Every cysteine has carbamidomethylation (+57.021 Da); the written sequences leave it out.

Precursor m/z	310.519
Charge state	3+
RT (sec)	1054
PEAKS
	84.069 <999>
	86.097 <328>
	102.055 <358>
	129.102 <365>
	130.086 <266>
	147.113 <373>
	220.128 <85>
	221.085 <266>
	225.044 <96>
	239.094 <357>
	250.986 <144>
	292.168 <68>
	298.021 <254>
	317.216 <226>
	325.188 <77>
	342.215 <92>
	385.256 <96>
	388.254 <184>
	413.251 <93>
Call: KVNAEAGLK
Est. probability: 99%
Matched intensity: 52% | Backbone bonds with an ion: 5 of 8 | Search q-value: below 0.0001 | From protein: Phosphoenolpyruvate-protein phosphotransferase (ptsI, A0A0H2ZMY1) | Location: 98-106 | Taxon: Streptococcus pneumoniae | Measured neutral mass: 928.535 Da | Residues the ladder does not order: K1-N3, G7-L8
Assigned peaks: Imm-L/I = 86.097; Imm-E = 102.055; y1-H2O = 129.102; y1-NH3 = 130.086; y1 = 147.113; y3 = 317.216; b3-NH3 = 325.188; b3 = 342.215; a4 = 385.256; y4 = 388.254; b4 = 413.251

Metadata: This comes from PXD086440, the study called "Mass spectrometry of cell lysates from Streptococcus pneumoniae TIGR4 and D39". Organisms in this study: Streptococcus pneumoniae TIGR4 and Streptococcus pneumoniae D39. Sample details: strain: D39; genotype: wild type; material: cell lysate; extract: size-exclusion fractions 4-5, >10 kDa, SDS-PAGE band. Proteolysis was carried out with trypsin. Recorded on Q Exactive HF.